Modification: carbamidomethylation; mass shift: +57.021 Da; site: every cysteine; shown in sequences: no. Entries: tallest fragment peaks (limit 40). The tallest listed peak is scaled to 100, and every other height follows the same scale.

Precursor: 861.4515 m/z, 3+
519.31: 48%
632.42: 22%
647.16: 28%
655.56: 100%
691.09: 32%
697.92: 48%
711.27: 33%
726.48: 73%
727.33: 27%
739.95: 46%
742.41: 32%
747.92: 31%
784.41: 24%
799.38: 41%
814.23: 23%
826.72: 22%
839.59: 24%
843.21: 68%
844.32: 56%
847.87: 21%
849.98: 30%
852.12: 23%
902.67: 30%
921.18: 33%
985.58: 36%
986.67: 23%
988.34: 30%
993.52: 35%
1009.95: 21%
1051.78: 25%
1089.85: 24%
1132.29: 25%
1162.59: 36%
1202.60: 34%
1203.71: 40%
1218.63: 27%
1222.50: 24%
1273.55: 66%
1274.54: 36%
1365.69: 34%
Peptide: FPLNEELETEAPNINEAAVQLIK
ID confidence: high
Lower-ranked matches: -
Calculated monoisotopic mass: 2581.3275 Da
Intensity explained: 34%
Observed mass: 2581.333 Da
Order taken from the database: F1-E10, P12-I14, N15-E16, A17-K23
Assignments:
* 655.56 = y12²⁺
* 1273.55 = b11
* 799.38 = b14²⁺
* 1274.54 = b11 13C
* 985.58 = y9
* 1202.60 = b10
* 921.18 = b16²⁺
* 691.09 = y13²⁺
* 742.41 = y7
* 1218.63 = b22²⁺ or y22²⁺
* 986.67 = y9 13C
* 847.87 = b15-H2O²⁺ or b15-NH3²⁺

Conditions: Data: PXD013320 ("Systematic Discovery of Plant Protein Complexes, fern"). Sampled organism(s): Ceratopteris richardii. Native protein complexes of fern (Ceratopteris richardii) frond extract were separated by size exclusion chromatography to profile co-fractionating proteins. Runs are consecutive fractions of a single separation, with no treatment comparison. Experimental condition: run type: fraction series; material: frond extract; extract: native extract, size exclusion chromatography. enzyme=trypsin. Spectra were acquired on Orbitrap Fusion. The fragment scans are low resolution (about ±0.5 m/z).